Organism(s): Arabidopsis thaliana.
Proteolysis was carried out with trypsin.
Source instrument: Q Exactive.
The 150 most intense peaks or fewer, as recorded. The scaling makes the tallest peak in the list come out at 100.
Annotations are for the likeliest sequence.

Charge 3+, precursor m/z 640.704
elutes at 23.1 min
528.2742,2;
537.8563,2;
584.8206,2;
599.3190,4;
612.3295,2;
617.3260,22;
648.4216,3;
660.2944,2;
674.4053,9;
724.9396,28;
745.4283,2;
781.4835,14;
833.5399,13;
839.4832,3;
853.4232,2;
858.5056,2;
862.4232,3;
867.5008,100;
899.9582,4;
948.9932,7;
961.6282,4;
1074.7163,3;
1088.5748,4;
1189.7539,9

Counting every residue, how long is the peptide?
Number of residues: 18.

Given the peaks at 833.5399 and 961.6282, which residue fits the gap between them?
The spacing comes out at 128.0883. That corresponds to lysine (K), residue mass 128.0950.

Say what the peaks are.
537.86 is y9^2; 648.42 is y5; 674.41 is y12^2; 724.94 is y13^2; 781.48 is y14^2; 833.54 is y7; 858.51 is y16-H2O^2; 867.50 is y16^2; 961.63 is y8; 1074.72 is y9; 1189.75 is y10

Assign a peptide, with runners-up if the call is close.
SVGDLTSADLKGKKVFVR (near certain)

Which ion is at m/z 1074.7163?
At m/z 1074.7163: y9, corresponding to the last 9 residues (LKGKKVFVR), charge 1+.

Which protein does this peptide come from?
Phosphoglycerate kinase 1, chloroplastic (PGK1, Q9LD57), residues 81 to 98.

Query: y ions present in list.
y5, y7, y8, y9, y10, y12, y13, y14 and y16.